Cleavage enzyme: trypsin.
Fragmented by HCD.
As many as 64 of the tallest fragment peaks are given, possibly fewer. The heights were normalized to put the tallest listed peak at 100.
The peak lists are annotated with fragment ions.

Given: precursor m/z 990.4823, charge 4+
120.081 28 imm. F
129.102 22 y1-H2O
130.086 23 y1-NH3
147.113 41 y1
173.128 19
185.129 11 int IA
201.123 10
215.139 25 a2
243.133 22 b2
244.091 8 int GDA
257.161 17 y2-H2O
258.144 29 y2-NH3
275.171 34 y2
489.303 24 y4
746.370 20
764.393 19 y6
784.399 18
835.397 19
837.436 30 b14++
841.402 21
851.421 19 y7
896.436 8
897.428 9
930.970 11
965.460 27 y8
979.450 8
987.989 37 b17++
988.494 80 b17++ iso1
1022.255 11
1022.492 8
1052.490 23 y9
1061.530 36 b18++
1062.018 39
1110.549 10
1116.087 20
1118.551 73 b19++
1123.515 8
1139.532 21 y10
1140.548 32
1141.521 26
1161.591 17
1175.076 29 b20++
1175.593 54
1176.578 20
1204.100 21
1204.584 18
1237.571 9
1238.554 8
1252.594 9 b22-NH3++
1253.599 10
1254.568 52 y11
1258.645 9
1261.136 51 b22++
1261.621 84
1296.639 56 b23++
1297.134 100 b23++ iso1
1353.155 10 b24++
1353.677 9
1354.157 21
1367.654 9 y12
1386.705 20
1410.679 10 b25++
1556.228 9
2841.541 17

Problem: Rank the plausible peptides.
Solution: LEAEIATYRRLLEDGEDFNLGDALDSSNSM[Oxidation]QTIQK
Confidence: secure

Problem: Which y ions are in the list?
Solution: y1, y2, y4, y6, y7, y8, y9, y10, y11 and y12.

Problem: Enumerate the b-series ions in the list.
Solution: b2, b14, b17, b18, b19, b20, b22, b23, b24 and b25.